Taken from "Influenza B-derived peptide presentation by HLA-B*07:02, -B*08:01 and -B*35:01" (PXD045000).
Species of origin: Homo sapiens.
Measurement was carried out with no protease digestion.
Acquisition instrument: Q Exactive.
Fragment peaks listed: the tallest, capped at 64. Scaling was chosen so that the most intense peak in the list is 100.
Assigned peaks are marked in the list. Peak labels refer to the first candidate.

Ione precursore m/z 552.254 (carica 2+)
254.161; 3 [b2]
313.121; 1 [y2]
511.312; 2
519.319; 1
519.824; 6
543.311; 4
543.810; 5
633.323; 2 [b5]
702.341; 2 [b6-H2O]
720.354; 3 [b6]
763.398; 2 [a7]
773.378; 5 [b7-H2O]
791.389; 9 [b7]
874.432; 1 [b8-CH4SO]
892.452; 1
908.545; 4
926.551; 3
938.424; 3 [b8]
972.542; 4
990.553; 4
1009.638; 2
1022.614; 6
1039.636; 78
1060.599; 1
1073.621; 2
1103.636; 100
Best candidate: RPHNQSAM[+15.9949]F
Posterior probability: 90%
Mods: oxidation on M8 | Theoretical neutral mass: 1102.4978 Da | Backbone bonds with an ion: 5 of 8 | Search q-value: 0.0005 | Species: Homo sapiens